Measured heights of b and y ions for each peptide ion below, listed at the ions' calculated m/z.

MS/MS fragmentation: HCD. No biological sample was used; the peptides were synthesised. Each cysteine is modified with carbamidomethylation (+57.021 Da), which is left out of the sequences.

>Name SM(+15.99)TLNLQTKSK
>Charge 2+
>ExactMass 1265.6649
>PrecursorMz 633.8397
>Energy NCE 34
n;MZ;I;Ion
1;147.113;15;y1
2;234.145;46;y2
3;235.075;93;b2
4;336.122;48;b3
5;362.240;24;y3
6;409.740;2;y7²⁺
7;449.206;5;b4
8;463.287;48;y4
9;466.282;8;y8²⁺
10;516.806;20;y9²⁺
11;563.249;3;b5
12;590.324;7;y10²⁺
13;591.346;30;y5
14;676.333;6;b6
15;704.430;40;y6
16;818.473;100;y7
17;931.557;57;y8
18;1032.605;93;y9
$$$$

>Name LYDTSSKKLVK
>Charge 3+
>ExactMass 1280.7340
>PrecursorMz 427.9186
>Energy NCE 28
n;MZ;I;Ion
1;147.113;16;y1
2;246.181;5;y2
3;277.155;4;b2
4;351.747;1;y6²⁺
5;359.265;3;y3
6;395.263;7;y7²⁺
7;445.787;31;y8²⁺
8;487.360;4;y4
9;503.301;78;y9²⁺
10;584.832;100;y10²⁺
11;615.455;3;y5
12;702.487;8;y6
13;789.519;14;y7
14;890.567;10;y8
15;923.483;4;b8
16;1005.594;5;y9
$$$$

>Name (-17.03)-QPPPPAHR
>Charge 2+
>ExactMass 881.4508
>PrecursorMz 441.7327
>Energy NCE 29
n;MZ;I;Ion
1;175.119;7;y1
2;209.092;83;b2
3;240.638;5;y4²⁺
4;289.164;33;y5²⁺
5;306.145;22;b3
6;312.178;6;y2
7;337.690;100;y6²⁺
8;383.215;5;y3
9;386.217;2;y7²⁺
10;403.198;2;b4
11;480.268;43;y4
12;577.320;69;y5
13;674.373;70;y6
$$$$

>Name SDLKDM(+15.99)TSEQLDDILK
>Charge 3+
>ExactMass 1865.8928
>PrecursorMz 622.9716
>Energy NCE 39
n;MZ;I;Ion
1;147.113;79;y1
2;203.066;93;b2
3;260.197;100;y2
4;280.140;1;b5²⁺
5;316.150;23;b3
6;353.657;7;b6²⁺
7;373.281;35;y3
8;404.181;2;b7²⁺
9;444.245;6;b4
10;488.308;40;y4
11;559.272;32;b5
12;603.335;62;y5
13;706.308;17;b6
14;716.419;54;y6
15;776.382;2;y13²⁺
16;807.355;9;b7
17;844.477;20;y7
18;894.387;4;b8
19;973.520;15;y8
20;1023.430;2;b9
21;1060.552;6;y9
22;1151.489;1;b10
23;1161.600;2;y10
$$$$

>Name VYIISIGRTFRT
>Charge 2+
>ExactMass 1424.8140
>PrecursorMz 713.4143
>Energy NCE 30
n;MZ;I;Ion
1;120.066;2;y1
2;263.139;100;b2
3;276.167;2;y2
4;376.223;49;b3
5;423.235;5;y3
6;425.748;4;y7²⁺
7;469.264;5;y8²⁺
8;489.307;6;b4
9;524.283;9;y4
10;525.806;6;y9²⁺
11;576.339;6;b5
12;582.348;16;y10²⁺
13;653.885;59;b11²⁺
14;663.880;15;y11²⁺
15;737.405;5;y6
16;850.489;2;y7
17;902.546;4;b8
18;937.521;6;y8
19;1003.594;3;b9
20;1050.605;6;y9
21;1150.662;3;b10
22;1163.690;2;y10
$$$$

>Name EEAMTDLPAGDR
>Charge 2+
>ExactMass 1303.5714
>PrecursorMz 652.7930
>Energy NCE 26
n;MZ;I;Ion
1;175.119;4;y1
2;259.092;21;b2
3;330.130;29;b3
4;347.167;5;y3
5;418.204;4;y4
6;422.712;1;y8²⁺
7;461.170;6;b4
8;488.232;4;y9²⁺
9;515.257;100;y5
10;523.750;3;y10²⁺
11;562.218;3;b5
12;628.341;27;y6
13;677.245;4;b6
14;743.368;41;y7
15;790.329;5;b7
16;844.416;68;y8
17;975.456;22;y9
18;1046.494;26;y10
$$$$

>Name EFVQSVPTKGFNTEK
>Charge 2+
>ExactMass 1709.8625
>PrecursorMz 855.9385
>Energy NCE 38
n;MZ;I;Ion
1;147.113;14;y1
2;276.155;7;y2
3;277.118;100;b2
4;376.187;17;b3
5;377.203;11;y3
6;412.219;2;y7²⁺
7;491.246;21;y4
8;504.245;3;b4
9;511.269;7;y9²⁺
10;591.277;5;b5
11;638.314;11;y5
12;695.336;42;y6
13;823.431;21;y7
14;924.479;13;y8
15;1021.531;96;y9
16;1120.600;10;y10
17;1207.632;12;y11
18;1335.690;2;y12
$$$$

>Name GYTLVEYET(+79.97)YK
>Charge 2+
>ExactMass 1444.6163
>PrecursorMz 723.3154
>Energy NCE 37
n;MZ;I;Ion
1;147.113;33;y1
2;221.092;77;b2
3;310.176;45;y2
4;322.140;100;b3
5;435.224;7;b4
6;783.296;22;y5
7;912.339;10;y6
8;1011.407;26;y7
$$$$

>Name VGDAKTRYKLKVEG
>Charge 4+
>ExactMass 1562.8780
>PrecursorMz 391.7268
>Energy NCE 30
n;MZ;I;Ion
1;157.097;3;b2
2;205.082;4;y2
3;272.124;4;b3
4;304.150;1;y3
5;407.915;3;y10³⁺
6;420.919;5;b11³⁺
7;431.594;51;y11³⁺
8;469.937;20;y12³⁺
9;488.944;100;y13³⁺
10;496.798;2;y8²⁺
11;547.322;25;y9²⁺
12;611.369;11;y10²⁺
13;630.875;10;b11²⁺
14;646.888;16;y11²⁺
15;704.401;2;y12²⁺
$$$$